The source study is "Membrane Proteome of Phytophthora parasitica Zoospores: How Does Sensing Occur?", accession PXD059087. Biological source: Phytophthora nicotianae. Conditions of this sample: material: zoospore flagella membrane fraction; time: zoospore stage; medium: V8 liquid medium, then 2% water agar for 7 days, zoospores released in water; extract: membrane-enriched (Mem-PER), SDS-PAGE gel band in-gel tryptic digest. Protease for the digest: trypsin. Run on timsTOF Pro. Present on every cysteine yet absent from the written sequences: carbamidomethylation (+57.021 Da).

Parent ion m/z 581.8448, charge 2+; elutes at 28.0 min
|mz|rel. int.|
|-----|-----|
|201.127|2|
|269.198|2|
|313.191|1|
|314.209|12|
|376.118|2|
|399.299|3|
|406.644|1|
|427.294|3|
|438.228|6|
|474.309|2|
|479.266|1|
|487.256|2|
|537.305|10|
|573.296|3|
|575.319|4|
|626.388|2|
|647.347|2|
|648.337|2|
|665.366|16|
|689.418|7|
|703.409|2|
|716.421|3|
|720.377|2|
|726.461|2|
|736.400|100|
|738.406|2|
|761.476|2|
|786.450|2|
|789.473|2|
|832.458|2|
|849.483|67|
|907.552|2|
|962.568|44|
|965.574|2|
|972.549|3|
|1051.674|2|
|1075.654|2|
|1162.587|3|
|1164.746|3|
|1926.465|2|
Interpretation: SLLIAQVYQK
Assignment confidence: 99%
Theoretical neutral mass: 1161.6758 Da | Explained intensity: 81% | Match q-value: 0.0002
Matched peaks:
b2: 201.127
b3: 314.209
a4: 399.299
b4: 427.294
y4: 537.305
b6: 626.388
y5-NH3: 648.337
y5: 665.366
y6: 736.400
y7-NH3: 832.458
y7: 849.483
y8: 962.568
y9: 1075.654